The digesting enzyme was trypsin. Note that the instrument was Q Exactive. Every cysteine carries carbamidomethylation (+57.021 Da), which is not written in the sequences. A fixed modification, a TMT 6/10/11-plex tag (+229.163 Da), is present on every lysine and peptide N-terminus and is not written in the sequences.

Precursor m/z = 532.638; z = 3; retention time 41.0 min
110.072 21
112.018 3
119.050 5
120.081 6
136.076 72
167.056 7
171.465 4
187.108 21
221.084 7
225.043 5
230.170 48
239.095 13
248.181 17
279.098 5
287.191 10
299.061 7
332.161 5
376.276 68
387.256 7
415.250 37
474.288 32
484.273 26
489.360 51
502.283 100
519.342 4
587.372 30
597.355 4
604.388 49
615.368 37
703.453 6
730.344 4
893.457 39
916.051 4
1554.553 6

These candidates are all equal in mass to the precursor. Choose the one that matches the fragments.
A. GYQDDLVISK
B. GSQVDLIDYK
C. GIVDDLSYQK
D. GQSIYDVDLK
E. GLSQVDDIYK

D, i.e. GQSIYDVDLK. Per candidate, the matched b and y ions number 2 for A, 3 for B, 2 for C, 9 for D and 3 for E.

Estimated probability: 99%
Fragment assignments: Imm-Y at 136.076, whole tag at 230.170, int. YD at 279.098, b1 at 287.191, y1 at 376.276, a2 at 387.256, b2 at 415.250, a3 at 474.288, b3-H2O at 484.273, y2 at 489.360, b3 at 502.283, a4 at 587.372, b4-H2O at 597.355, y3 at 604.388, b4 at 615.368, y4 at 703.453, b6 at 893.457